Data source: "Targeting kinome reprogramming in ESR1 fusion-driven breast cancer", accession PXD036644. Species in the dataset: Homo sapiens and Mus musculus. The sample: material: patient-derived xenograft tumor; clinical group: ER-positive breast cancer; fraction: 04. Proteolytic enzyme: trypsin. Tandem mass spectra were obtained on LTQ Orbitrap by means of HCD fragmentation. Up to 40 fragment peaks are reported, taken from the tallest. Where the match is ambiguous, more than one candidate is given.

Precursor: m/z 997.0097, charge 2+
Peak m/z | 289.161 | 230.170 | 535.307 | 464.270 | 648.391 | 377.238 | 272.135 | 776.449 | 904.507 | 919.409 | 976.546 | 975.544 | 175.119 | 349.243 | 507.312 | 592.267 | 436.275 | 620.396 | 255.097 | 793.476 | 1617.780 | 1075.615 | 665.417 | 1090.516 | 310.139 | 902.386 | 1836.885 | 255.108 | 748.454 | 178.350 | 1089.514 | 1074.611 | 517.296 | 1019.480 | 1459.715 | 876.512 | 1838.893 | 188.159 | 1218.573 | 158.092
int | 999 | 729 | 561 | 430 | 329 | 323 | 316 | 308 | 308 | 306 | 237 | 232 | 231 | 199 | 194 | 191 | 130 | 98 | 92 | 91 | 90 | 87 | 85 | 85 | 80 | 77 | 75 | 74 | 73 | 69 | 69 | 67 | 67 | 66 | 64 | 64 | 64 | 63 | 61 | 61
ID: [+229.1629]-FSALQQAVPTESTDNR (0.99)
Mods: a TMT 6/10/11-plex tag on the N-terminus; Chemical formula: C82[13C]4H138N23[15N]O30; Theoretical neutral mass: 1992.0115 Da; Mass error: -3.3 ppm; Bonds covered: 11 of 15; Measured neutral mass: 1992.005 Da
Peak labels:
- y1-NH3, 158.092
- y1, 175.119
- whole tag, 230.170
- y2-NH3, 272.135
- y2, 289.161
- a1, 349.243
- b1, 377.238
- a2, 436.275
- b2, 464.270
- a3, 507.312
- b3-H2O, 517.296
- b3, 535.307
- y5, 592.267
- a4, 620.396
- b4, 648.391
- a5, 748.454
- b5, 776.449
- a6, 876.512
- y8-NH3, 902.386
- b6, 904.507
- y8, 919.409
- b7, 975.544
- b7 M+1, 976.546
- b8, 1074.611
- b8 M+1, 1075.615
- y10, 1089.514
- y10 M+1, 1090.516